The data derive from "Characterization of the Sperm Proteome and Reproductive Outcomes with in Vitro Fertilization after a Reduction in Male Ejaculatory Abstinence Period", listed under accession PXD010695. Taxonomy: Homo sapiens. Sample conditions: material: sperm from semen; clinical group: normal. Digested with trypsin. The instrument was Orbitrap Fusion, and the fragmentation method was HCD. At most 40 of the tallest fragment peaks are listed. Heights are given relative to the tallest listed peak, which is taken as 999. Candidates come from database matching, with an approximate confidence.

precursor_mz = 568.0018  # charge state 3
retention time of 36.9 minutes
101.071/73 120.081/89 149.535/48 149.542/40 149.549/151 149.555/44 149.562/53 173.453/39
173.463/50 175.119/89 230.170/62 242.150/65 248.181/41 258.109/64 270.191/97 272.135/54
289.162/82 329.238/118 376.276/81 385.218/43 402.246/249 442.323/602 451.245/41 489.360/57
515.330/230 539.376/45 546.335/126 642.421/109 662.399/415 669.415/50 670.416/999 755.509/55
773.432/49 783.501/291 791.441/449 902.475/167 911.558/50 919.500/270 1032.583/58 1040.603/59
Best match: [TMT6plex]-VIPMLQEFIINR
Confidence: very high, 99%
Error: -0.9 ppm
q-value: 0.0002
Species: Homo sapiens
Precursor neutral mass: 1700.984 Da
Explained peaks: 101.071 (Q immonium), 120.081 (F immonium), 175.119 (y(1)), 230.170 (intact tag), 242.150 (internal LQ), 258.109 (internal QE), 272.135 (y(2)-NH3), 289.162 (y(2)), 329.238 (b(1)), 385.218 (y(3)-NH3), 402.246 (y(3)), 442.323 (b(2)), 451.245 (y(7)-H2O²⁺), 515.330 (y(4)), 539.376 (b(3)), 642.421 (a(4)), 662.399 (y(5)), 670.416 (b(4)), 755.509 (a(5)), 773.432 (y(6)-H2O), 783.501 (b(5)), 791.441 (y(6)), 902.475 (y(7)-NH3), 911.558 (b(6)), 919.500 (y(7)), 1032.583 (y(8)), 1040.603 (b(7))